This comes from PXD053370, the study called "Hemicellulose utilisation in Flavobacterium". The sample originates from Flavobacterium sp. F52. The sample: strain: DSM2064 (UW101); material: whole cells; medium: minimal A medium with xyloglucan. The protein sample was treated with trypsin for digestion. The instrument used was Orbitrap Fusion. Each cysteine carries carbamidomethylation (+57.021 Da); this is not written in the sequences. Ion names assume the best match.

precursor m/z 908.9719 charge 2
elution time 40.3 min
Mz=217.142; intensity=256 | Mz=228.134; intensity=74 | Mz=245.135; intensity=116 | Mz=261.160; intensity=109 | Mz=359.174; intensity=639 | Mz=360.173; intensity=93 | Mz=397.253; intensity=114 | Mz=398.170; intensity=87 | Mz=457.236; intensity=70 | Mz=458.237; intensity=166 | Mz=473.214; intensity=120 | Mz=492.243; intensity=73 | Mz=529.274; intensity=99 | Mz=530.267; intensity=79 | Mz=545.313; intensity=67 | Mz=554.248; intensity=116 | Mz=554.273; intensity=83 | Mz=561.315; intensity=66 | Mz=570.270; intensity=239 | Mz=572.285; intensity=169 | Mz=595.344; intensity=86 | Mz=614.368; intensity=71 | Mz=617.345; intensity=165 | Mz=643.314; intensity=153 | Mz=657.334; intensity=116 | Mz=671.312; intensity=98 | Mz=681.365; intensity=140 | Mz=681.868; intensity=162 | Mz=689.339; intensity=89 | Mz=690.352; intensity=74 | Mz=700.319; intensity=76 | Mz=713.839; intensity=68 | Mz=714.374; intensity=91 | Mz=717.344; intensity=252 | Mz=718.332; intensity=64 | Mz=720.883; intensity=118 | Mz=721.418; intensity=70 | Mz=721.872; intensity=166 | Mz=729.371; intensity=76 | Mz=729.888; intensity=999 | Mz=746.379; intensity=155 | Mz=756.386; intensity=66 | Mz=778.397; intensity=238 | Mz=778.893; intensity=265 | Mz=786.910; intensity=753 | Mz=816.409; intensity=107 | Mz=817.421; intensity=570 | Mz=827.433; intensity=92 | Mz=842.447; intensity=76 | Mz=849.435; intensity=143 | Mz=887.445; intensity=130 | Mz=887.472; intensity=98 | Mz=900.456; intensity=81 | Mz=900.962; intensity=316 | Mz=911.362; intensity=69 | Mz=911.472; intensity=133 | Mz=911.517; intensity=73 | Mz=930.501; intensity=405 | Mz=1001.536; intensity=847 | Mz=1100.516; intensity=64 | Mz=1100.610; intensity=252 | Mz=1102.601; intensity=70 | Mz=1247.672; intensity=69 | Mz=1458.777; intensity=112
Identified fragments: y3 +HIK (397.253); y5 +GY (617.345); y6 +E (746.379); y7 +A (817.421); y8 +I (930.501); y9 +A (1001.536); y10 +V (1100.610); y11 +F (1247.672); y12^2 +N (681.365); y13 +P (1458.777); y13^2 (729.888); y14^2 +N (786.910); b2 +MI (245.135); b3 +N (359.174); b5 +PN (570.270); b6 +F (717.344); b7 +V (816.409); b8 +A (887.445); y8-17^2 (457.236); y13-18^2 (720.883); y14-17^2 (778.397); b6-17 (700.319); a6 (689.339); precursor-17^2 (900.456); int IN (228.134); int PNFV (458.237); int NPNF (473.214); int PNFVA (529.274); y12^2 13C (681.868); y14-17^2 13C (778.893)
Putative peptide: MINPNFVAIAEGYHIK
Estimated probability: 0.99
Next best: none found
Mods: none | Formula: C84H129N21O22S | Calculated monoisotopic mass: 1815.9342 Da | Bond coverage: 11 of 15 | Observed mass: 1815.929 Da